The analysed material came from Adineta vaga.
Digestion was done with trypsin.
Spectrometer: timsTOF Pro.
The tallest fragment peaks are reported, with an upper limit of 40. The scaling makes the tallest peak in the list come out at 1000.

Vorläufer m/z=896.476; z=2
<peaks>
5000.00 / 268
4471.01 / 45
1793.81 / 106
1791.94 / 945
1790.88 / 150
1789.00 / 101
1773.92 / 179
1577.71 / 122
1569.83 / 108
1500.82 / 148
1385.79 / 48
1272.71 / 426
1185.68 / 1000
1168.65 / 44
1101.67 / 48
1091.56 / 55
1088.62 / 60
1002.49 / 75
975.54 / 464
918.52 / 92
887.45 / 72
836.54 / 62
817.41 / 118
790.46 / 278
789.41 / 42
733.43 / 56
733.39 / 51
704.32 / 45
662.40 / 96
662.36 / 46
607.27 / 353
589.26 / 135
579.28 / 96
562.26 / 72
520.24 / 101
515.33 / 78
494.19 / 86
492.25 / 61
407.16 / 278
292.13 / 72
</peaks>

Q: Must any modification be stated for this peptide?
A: Nope.

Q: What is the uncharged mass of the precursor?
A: 1790.937 Da. Working: subtract the proton mass 1.00728 from the m/z, then multiply by 2.

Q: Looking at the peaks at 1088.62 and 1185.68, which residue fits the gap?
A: Delta = 97.06; match: proline (P) (residue mass 97.05).

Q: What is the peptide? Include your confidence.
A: YQDLSPIGQGAFGAVIR
Confidence: very strong

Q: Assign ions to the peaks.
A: [(292.13, "b2"), (407.16, "b3"), (492.25, "a4"), (515.33, "y5"), (520.24, "b4"), (579.28, "a5"), (589.26, "b5-H2O"), (607.27, "b5"), (662.40, "y6"), (704.32, "b6"), (733.43, "y7"), (789.41, "a7"), (790.46, "y8"), (817.41, "b7"), (918.52, "y9"), (975.54, "y10"), (1002.49, "b9"), (1088.62, "y11"), (1168.65, "y12-NH3"), (1185.68, "y12"), (1272.71, "y13"), (1385.79, "y14"), (1500.82, "y15"), (1791.94, "prec")]

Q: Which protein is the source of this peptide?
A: mitogen-activated protein kinase (EDS130_LOCUS9641, A0A813ZDX0, Adineta ricciae), residues 144 to 160 (not unique: other genes encoding it, 8).

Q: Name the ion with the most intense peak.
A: m/z 1185.68 represents y12, namely the last 12 residues (PIGQGAFGAVIR), charge 1+.

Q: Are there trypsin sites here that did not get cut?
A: None.

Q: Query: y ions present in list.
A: y5, y6, y7, y8, y9, y10, y11, y12, y13, y14 and y15.